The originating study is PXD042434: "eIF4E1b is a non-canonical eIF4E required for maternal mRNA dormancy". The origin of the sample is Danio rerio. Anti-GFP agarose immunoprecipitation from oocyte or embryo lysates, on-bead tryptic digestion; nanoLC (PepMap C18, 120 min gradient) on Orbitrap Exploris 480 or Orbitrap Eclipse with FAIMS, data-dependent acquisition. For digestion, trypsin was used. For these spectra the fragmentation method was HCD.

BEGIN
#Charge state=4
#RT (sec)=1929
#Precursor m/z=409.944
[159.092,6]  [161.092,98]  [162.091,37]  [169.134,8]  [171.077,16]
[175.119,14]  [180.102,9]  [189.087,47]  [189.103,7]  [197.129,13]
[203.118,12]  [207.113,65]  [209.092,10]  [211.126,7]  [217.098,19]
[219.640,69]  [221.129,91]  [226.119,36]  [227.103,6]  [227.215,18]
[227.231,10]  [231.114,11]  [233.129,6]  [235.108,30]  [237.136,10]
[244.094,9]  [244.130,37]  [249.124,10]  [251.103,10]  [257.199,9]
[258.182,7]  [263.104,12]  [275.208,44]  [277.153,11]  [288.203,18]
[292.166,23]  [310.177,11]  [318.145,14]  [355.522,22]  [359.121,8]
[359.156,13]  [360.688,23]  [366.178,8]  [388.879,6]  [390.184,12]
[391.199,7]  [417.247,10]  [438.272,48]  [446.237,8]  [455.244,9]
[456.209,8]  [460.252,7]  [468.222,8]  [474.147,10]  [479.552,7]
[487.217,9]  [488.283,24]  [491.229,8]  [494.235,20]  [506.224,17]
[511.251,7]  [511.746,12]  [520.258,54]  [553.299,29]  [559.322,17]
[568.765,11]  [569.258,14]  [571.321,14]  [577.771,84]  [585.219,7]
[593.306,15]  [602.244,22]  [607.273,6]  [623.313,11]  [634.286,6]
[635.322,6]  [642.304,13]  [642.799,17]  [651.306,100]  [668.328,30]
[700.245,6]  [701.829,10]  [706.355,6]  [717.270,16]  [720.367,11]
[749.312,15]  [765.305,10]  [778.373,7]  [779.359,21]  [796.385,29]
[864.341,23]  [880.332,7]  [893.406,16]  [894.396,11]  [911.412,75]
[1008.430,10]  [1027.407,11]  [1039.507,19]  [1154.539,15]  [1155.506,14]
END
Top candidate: FSTFDKDQDDYKK (high)
Chemical formula: C73H105N17O26
Monoisotopic mass: 1635.7417 Da
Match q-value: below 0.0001
Protein's organism: Danio rerio
Order taken from the database: F1-S2
Assignments: 651.306 y10++, 161.092 int(ST-CO), 221.129 int(TF-CO), 577.771 y9++, 911.412 y7, 219.640 y3++, 207.113 a2, 520.258 y8++, 438.272 y3, 189.087 int(ST), 275.208 y2, 244.130 int(DK), 235.108 b2, 668.328 y5, 796.385 y6, 553.299 y4, 292.166 int(YK), 779.359 y6-NH3, 1039.507 y8, 217.098 b2-H2O, 506.224 int(FDKD), 893.406 y7-H2O, 171.077 int(ST-H2O), 1154.539 y9, 569.258 y9-NH3++, 318.145 b3-H2O, 642.304 y10-H2O++, 359.156 int(DKD), 263.104 int(FD), 390.184 y6-NH3++, 511.746 y8-NH3++, 277.153 y4++, 568.765 y9-H2O++, 231.114 int(TF-H2O), 474.147 int(DQDD), 701.829 y11++, 249.124 int(TF), 487.217 int(DKDQ), 244.094 int(DQ), 257.199 y2-H2O, 468.222 y11+++, 456.209 y7++, 359.121 int(DQD), 258.182 y2-NH3, 211.126 y3-NH3++, 511.251 y8-H2O++, 778.373 y6-H2O, 391.199 int(FDK)